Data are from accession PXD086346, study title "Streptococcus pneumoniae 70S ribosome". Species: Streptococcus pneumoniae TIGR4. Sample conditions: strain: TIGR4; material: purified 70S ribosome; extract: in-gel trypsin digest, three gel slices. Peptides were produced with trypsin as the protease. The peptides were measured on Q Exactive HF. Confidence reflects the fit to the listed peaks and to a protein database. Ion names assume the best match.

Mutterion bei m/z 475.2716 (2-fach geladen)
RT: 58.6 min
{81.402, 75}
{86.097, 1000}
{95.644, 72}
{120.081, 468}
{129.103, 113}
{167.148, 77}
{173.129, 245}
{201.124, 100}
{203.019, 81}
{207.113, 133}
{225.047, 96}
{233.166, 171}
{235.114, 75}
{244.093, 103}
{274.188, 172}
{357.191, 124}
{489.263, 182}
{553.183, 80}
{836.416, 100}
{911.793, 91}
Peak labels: imm. L/I = 86.097 | imm. F = 120.081 | a2+ = 173.129 | y4+ = 489.263 | y1-H2O+ = 129.103 | internal DQ = 244.093 | b2+ = 201.124
Best candidate: LSFIDQVK
Est. probability: 90%
Close rivals: nothing close
Modifications: none | Elemental formula: C44H72N10O13 | Theoretical neutral mass: 948.5280 Da | Backbone bonds with an ion: 2 of 7 | Protein match: Nucleoid-associated bacterial family protein (SP_1025, A0A0H2UPT0) | Position in protein: 258-265 | Precursor neutral mass: 948.529 Da | Order not shown by the fragments: L1-S2, F3-I4, D5-K8